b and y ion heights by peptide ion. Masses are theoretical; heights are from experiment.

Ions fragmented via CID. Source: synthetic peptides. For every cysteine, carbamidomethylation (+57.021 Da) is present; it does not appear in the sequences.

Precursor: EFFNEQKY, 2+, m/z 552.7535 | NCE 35
182.081 849 y1
277.118 320 b2
310.176 869 y2
414.698 440 y6(2+)
424.187 80 b3
438.235 569 y3
462.217 240 b7(2+)
488.232 50 y7(2+)
538.230 110 b4
567.277 450 y4
667.272 140 b5
681.320 689 y5
795.331 360 b6
828.389 999 y6
923.426 430 b7

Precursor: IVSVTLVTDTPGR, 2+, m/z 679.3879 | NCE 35
213.160 50 b2
300.192 40 b3
329.193 293 y3
399.260 50 b4
429.738 40 y8(2+)
430.241 282 y4
480.261 10 y9(2+)
500.308 111 b5
529.796 71 y10(2+)
545.268 293 y5
573.312 131 y11(2+)
613.392 363 b6
622.846 111 y12(2+)
646.315 747 y6
712.460 192 b7
745.384 999 y7
813.508 121 b8
858.468 262 y8
928.535 202 b9
959.516 373 y9
1029.583 333 b10
1058.584 141 y10
1126.635 20 b11
1145.616 363 y11
1183.657 20 b12
1244.684 10 y12

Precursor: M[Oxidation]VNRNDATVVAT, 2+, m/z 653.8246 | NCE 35
290.171 30 y3
389.239 20 y4
459.709 10 b8(2+)
490.287 10 y5
509.243 280 b9(2+)
517.255 10 b4
530.773 10 y10(2+)
558.777 999 b10(2+)
580.307 60 y11(2+)
594.296 759 b11(2+)
631.298 40 b5
746.325 10 b6
817.362 30 b7
918.410 40 b8
1017.478 240 b9
1116.547 50 b10

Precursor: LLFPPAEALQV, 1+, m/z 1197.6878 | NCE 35
639.386 10 b6
727.398 30 y7
768.429 100 b7
824.451 999 y8
839.466 130 b8
952.550 290 b9
971.520 250 y9
1080.609 410 b10

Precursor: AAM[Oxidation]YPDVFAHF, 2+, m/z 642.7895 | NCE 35
290.117 220 b3
303.145 40 y2
310.663 60 y5(2+)
374.182 30 y3
416.703 20 y7(2+)
453.180 200 b4
498.235 10 y8(2+)
521.251 170 y4
550.233 50 b5
560.250 220 b10(2+)
571.752 699 y9(2+)
607.271 110 y10(2+)
620.319 120 y5
665.260 10 b6
735.346 50 y6
764.328 120 b7
832.399 999 y7
911.397 30 b8
982.434 30 b9
995.462 460 y8
1119.493 20 b10
1142.498 20 y9

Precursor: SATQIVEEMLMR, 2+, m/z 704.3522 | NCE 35
260.124 20 b3
306.159 280 y2
388.183 60 b4
419.243 270 y3
454.222 10 y7(2+)
501.267 260 b5
550.284 230 y4
574.794 100 y9(2+)
600.335 250 b6
625.318 360 y10(2+)
660.836 60 y11(2+)
679.327 280 y5
729.378 120 b7
808.369 589 y6
858.420 150 b8
907.438 999 y7
989.461 240 b9
1020.522 360 y8
1102.545 310 b10
1148.580 80 y9
1233.585 180 b11
1249.628 20 y10

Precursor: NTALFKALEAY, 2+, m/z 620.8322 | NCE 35
182.081 192 y1
216.098 307 b2
253.118 346 y2
287.135 192 b3
347.692 38 y6(2+)
373.713 77 b7(2+)
382.161 384 y3
400.219 230 b4
430.255 115 b8(2+)
495.245 115 y4
513.287 269 y9(2+)
530.295 999 b10(2+)
547.287 577 b5
563.811 730 y10(2+)
566.282 269 y5
675.382 77 b6
694.377 230 y6
746.420 38 b7
841.445 768 y7
859.504 807 b8
954.529 500 y8
988.546 730 b9
1025.567 307 y9
1059.583 384 b10

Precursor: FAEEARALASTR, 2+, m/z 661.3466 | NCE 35
219.113 80 b2
276.167 50 y2
348.155 70 b3
363.199 140 y3
388.190 20 b7(2+)
423.251 999 y8(2+)
434.236 280 y4
477.198 40 b4
480.251 10 b9(2+)
487.773 669 y9(2+)
523.767 30 b10(2+)
547.320 210 y5
548.235 90 b5
552.294 70 y10(2+)
574.291 40 b11(2+)
587.812 60 y11(2+)
618.357 609 y6
704.336 180 b6
774.458 20 y7
775.373 60 b7
845.495 20 y8
888.457 200 b8
959.495 300 b9
1046.526 180 b10
1103.580 110 y10
1147.574 210 b11
1174.617 20 y11

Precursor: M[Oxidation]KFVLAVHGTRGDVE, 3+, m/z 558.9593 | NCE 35
212.107 100 b3(2+)
247.129 50 y2
276.138 120 b2
353.701 20 b6(2+)
362.156 50 y3
403.236 30 b7(2+)
419.177 20 y4
423.206 130 b3
435.707 999 y8(2+)
471.765 350 b8(2+)
485.241 140 y9(2+)
500.276 90 b9(2+)
520.760 160 y10(2+)
522.274 180 b4
550.800 20 b10(2+)
575.278 20 y5
577.302 260 y11(2+)
626.836 410 y12(2+)
628.850 20 b11(2+)
635.359 50 b5
657.361 10 b12(2+)
676.326 110 y6
700.370 979 y13(2+)
706.396 260 b6
714.874 120 b13(2+)
733.348 929 y7
764.409 440 b14(2+)
805.464 450 b7
870.406 400 y8
969.475 70 y9
1040.512 40 y10
1153.596 30 y11

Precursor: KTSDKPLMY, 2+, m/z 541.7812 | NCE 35
182.081 150 y1
230.150 60 b2
313.122 210 y2
317.182 20 b3
385.724 30 b7(2+)
426.206 10 y3
427.210 250 y7(2+)
432.209 250 b4
451.244 959 b8(2+)
477.734 20 y8(2+)
523.258 340 y4
560.304 170 b5
651.353 240 y5
657.357 30 b6
766.380 60 y6
770.441 300 b7
853.412 500 y7
901.481 200 b8
954.460 999 y8

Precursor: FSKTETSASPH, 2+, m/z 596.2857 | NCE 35
235.108 340 b2
253.130 380 y2
340.162 130 y3
347.674 10 b6(2+)
363.203 170 b3
391.190 10 b7(2+)
411.199 150 y4
415.188 10 y8(2+)
464.250 300 b4
470.225 220 b9(2+)
479.235 999 y9(2+)
498.231 250 y5
518.751 60 b10(2+)
522.751 330 y10(2+)
599.278 30 y6
694.341 130 b6
728.321 430 y7
781.373 120 b7
829.369 819 y8
852.410 130 b8
939.442 539 b9
957.464 110 y9
1036.495 150 b10

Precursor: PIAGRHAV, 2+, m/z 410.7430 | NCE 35
189.123 30 y2
211.144 230 b2
282.181 70 b3
305.675 70 y6(2+)
316.685 70 b6(2+)
326.182 20 y3
352.204 440 b7(2+)
362.217 100 y7(2+)
495.304 20 b5
539.305 130 y5
610.342 999 y6
632.363 50 b6
723.426 80 y7

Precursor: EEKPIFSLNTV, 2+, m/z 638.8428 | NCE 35
219.134 121 y2
333.177 121 y3
387.187 91 b3
416.216 91 b7(2+)
446.261 121 y4
509.800 91 y9(2+)
529.779 121 b9(2+)
533.293 333 y5
574.322 61 y10(2+)
580.303 999 b10(2+)
597.324 151 b5
680.361 212 y6
744.393 121 b6
831.425 121 b7
890.498 121 y8
944.509 61 b8
1018.593 303 y9
1058.552 121 b9